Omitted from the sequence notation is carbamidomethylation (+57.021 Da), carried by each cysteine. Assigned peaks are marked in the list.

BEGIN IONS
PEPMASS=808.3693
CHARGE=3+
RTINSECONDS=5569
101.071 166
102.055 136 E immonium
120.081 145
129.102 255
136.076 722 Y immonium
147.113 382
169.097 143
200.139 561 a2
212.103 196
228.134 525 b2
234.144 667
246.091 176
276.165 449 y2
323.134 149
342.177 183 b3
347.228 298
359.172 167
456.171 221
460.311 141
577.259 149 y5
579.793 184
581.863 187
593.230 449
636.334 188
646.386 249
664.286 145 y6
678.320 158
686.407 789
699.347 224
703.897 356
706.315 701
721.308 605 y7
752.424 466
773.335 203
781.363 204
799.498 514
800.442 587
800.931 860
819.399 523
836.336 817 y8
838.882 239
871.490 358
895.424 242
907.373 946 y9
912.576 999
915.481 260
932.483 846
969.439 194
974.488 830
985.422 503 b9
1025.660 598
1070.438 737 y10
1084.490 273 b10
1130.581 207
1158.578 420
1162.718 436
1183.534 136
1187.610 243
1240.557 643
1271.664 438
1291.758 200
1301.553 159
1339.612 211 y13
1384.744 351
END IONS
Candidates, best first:
* NINPSDTNEVVGLYADGSADDTR (confidence 99%)
Theoretical neutral mass: 2422.0884 Da
Matched intensity: 28%
Residues whose order the peaks leave open: N1-I2, P4-E9, V11-L13, A19-D21, T22-R23

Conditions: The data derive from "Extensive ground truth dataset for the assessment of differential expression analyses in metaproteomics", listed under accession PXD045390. The sample was digested using trypsin. Which instrument and fragmentation? Orbitrap Exploris 480 and HCD.